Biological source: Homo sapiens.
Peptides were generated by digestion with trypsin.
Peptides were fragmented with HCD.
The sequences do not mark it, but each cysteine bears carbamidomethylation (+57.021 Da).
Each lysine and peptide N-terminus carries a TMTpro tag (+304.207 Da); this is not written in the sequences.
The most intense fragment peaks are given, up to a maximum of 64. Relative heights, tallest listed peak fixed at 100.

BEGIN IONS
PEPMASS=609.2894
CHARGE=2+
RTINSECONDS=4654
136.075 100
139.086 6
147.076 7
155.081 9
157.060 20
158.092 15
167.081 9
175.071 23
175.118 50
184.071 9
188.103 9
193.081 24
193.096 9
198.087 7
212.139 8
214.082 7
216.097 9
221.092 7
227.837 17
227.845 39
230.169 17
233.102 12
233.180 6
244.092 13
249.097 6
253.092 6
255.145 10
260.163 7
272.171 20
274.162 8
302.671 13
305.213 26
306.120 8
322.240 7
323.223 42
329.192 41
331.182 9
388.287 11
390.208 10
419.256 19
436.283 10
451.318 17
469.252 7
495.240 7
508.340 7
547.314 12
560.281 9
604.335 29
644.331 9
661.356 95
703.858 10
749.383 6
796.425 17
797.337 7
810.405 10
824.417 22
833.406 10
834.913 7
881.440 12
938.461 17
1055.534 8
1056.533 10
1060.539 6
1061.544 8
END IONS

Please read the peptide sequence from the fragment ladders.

The 2+ precursor ion, m/z 609.2894, has neutral mass 1216.564 Da.

b series | from N-terminus | start H+ (1.007):
b1 419.256: +418.249 = N with the terminal +304.21
b2 547.314: +128.058 = Q
b3 604.335: +57.021 = G
b4 661.356: +57.021 = G
b5 824.417: +163.061 = Y
b6 881.440: +57.023 = G
b7 938.461: +57.021 = G
Subtracting water and the last b ion from MH+: 261.10 = a gap, perhaps F + N

Putting the steps together: NQGGYGG[gap 261.10]. This is not a full sequence.

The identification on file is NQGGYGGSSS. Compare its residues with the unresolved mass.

SSS accounts for the 261.10 gap (calc. 261.096).
Whole peptide: calculated 1216.564 Da, measured 1216.564.

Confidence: 99%
Peak identities:
136.075 → imm. Y
175.071 → y2-H2O
193.081 → y2
305.213 → intact tag
419.256 → b1
547.314 → b2
604.335 → b3
644.331 → b4-NH3
661.356 → b4
796.425 → a5
824.417 → b5
881.440 → b6
938.461 → b7